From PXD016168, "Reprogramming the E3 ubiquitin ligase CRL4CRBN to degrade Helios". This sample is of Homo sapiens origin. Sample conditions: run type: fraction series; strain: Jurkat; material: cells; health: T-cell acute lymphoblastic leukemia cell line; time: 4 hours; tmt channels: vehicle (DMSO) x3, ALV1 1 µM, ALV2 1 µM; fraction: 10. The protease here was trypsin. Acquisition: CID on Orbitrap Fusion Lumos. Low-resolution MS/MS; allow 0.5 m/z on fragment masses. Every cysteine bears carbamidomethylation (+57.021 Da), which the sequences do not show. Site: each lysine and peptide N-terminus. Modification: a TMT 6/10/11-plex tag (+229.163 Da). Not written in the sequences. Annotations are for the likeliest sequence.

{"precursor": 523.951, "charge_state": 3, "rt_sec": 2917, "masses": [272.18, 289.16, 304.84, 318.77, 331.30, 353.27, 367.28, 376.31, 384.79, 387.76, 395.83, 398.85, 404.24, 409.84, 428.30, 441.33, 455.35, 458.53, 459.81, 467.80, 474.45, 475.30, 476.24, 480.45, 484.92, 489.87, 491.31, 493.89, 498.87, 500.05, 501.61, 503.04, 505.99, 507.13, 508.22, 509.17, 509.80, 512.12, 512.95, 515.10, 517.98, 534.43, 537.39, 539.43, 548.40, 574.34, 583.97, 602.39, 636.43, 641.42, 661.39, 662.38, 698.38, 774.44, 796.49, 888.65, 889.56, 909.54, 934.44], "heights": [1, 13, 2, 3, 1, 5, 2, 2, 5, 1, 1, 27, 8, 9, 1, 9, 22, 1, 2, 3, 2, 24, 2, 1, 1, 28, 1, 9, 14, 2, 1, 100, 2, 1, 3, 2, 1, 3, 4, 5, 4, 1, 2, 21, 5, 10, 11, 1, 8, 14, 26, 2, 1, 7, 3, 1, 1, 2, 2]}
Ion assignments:
| m/z | ion |
|---|---|
| 289.16 | y2 +NR |
| 404.24 | y3 +N[Deamidated] |
| 475.30 | y4 +A |
| 574.34 | y5 +V |
| 661.39 | y6 +S |
| 774.44 | y7 +I |
| 467.80 | y8++ +C |
| 636.43 | b4 |
| 318.77 | b4++ |
| 796.49 | b5 +C |
| 398.85 | b5++ |
| 909.54 | b6 +I |
| 455.35 | b6++ |
| 498.87 | b7++ +S |
| 548.40 | b8++ +V |
| 583.97 | b9++ +A |
| 641.42 | b10++ +N[Deamidated] |
| 489.87 | b7-H2O++ |
| 539.43 | b8-H2O++ |
| 476.24 | y4 13C |
| 662.38 | y6 13C |
Sequence: HIGVCISVAN[Deamidated]NR, more likely than not; alternatively HLGVCISVAN[Deamidated]NR, less likely
These differ only by I and L, which have the same mass.